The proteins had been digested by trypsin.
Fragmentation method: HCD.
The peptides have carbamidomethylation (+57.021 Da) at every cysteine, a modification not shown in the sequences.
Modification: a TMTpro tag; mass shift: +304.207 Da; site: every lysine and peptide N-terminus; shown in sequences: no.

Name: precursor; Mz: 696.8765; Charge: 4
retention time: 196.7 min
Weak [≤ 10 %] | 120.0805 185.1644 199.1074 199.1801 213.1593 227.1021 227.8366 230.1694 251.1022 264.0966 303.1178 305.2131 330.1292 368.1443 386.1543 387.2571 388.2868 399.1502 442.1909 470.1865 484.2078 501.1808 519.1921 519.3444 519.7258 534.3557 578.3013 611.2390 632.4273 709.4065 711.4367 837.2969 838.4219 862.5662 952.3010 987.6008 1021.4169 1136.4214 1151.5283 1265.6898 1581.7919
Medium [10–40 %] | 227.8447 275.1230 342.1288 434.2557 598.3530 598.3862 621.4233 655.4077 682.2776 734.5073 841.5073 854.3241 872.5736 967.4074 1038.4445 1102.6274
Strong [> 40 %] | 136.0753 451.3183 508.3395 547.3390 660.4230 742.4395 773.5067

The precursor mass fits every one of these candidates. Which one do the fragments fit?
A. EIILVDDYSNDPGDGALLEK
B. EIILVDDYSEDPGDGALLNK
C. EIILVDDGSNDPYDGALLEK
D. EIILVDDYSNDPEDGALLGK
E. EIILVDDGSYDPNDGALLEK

EIILVDDYSNDPEDGALLGK, option D.

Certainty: 0.99
Ion assignments: {"508.3395": "y2", "660.4230": "b3", "773.5067": "b4", "451.3183": "y1", "547.3390": "b2", "136.0753": "Y immonium", "621.4233": "y3", "434.2557": "b1", "1102.6274": "b7", "342.1288": "int. DPE", "872.5736": "b5", "734.5073": "y4", "305.2131": "whole tag", "227.1021": "int. PE", "470.1865": "int. PEDGA", "987.6008": "b6", "199.1074": "int. PE-CO", "330.1292": "int. VDD", "399.1502": "int. PEDG", "632.4273": "a3", "1581.7919": "b11", "519.3444": "a2", "185.1644": "int. LV-CO", "862.5662": "y6", "1265.6898": "b8", "213.1593": "int. LV", "251.1022": "int. YS"}